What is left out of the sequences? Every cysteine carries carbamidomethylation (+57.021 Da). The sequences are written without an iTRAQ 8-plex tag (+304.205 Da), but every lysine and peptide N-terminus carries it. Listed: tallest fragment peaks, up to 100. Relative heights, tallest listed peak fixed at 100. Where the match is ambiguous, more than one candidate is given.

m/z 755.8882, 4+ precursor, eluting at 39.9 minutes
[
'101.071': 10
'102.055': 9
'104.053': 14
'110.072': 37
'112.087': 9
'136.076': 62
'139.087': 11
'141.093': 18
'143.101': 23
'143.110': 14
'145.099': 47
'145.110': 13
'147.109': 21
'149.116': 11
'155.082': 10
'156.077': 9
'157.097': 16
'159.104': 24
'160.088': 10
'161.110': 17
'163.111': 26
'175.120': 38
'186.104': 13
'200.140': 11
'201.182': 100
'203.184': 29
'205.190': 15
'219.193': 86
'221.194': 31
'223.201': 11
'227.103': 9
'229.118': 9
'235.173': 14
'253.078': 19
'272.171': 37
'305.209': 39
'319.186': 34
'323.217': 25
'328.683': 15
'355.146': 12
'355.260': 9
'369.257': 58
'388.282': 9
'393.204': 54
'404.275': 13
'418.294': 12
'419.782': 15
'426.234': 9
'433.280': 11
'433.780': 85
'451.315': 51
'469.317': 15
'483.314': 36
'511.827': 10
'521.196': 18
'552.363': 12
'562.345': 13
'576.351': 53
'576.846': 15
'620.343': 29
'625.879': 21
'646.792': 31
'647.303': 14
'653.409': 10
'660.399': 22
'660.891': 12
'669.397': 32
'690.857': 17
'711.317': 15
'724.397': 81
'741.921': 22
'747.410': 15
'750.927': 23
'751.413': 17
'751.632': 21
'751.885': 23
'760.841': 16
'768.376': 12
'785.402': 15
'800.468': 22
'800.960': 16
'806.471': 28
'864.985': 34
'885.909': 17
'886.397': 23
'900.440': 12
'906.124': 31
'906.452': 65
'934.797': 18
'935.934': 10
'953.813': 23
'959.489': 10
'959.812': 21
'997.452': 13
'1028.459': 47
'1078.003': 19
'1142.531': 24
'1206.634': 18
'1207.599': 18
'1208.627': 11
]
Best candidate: KEVGEVSYVEMFNDENNRPR, probability 0.99
Mods: only the fixed ones; Chemical formula: C116[13C]14H206N36[15N]2O42S; Precursor error: -1.5 ppm; Share of listed intensity explained: 39%; Cleavages seen: 15 of 19; Source protein: Putative heterogeneous nuclear ribonucleoprotein M-like isoform X1 (C7M84_020317, A0A3R7SHU0); Observed mass: 3019.524 Da
Identified fragments: y1 (175.120); y2 (272.171); y5^2 (328.683); y6 (785.402); y6^2 (393.204); y7 (900.440); y10^2 (646.792); y11^2 (711.317); y12^2 (760.841); y14^2 (885.909); y17^2 (1028.459); y18^2 (1078.003); y19^2 (1142.531); b1^2 (369.257); b2^2 (433.780); b3^2 (483.314); b4^2 (511.827); b5^2 (576.351); b6^2 (625.879); b7^2 (669.397); b8^2 (750.927); b9^2 (800.468); b10^2 (864.985); y6-NH3 (768.376); y8-NH3 (997.452); b7-H2O^2 (660.399); b7-NH3^2 (660.891); b8-H2O^2 (741.921); prec-NH3^4 (751.632); immonium E (102.055); immonium M (104.053); immonium R-NH3 (112.087); immonium Y (136.076); prec-NH3^4 isotope (751.885)

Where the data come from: Organism: Penaeus vannamei. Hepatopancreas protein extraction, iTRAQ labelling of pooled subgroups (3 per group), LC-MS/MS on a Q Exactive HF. Experimental condition: material: hepatopancreas; treatment: white spot syndrome virus infection; time: 12 h post infection. Protease: trypsin. The data come from Q Exactive HF.